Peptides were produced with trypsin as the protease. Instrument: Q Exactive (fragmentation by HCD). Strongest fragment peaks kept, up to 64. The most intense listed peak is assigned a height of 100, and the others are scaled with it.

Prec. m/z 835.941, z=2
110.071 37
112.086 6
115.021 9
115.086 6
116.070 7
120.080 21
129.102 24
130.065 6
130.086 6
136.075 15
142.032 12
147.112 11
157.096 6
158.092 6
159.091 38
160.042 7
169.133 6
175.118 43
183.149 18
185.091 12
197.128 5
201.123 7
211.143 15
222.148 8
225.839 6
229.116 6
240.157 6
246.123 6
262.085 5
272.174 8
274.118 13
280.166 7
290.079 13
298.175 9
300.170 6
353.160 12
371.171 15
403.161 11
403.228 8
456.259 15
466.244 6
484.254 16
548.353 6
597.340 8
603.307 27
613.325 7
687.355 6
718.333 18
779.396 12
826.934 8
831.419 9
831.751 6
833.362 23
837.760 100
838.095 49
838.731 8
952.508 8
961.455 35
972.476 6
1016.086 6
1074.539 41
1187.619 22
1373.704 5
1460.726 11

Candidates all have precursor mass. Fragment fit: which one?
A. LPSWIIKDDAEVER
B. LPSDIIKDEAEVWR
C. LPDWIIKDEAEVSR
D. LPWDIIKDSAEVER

Candidate A, LPSWIIKDDAEVER.

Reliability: very strong
Peak labels: imm. R-NH3 = 112.086; int(PS-CO) = 157.096; y1-NH3 = 158.092; imm. W = 159.091; y1 = 175.118; a2 = 183.149; int(PS) = 185.091; int(EV-CO) = 201.123; b2 = 211.143; int(EV) = 229.116; int(SW-CO) = 246.123; int(WI-CO) = 272.174; int(SW) = 274.118; b3-H2O = 280.166; b3 = 298.175; int(WI) = 300.170; int(PSW-H2O) = 353.160; int(PSW) = 371.171; y3 = 403.228; a4 = 456.259; b4-H2O = 466.244; b4 = 484.254; b5 = 597.340; y5 = 603.307; y11++ = 687.355; y6 = 718.333; y13++ = 779.396; precursor-H2O++ = 826.934; y7 = 833.362; y8 = 961.455; y9 = 1074.539; y10 = 1187.619; y11 = 1373.704; y12 = 1460.726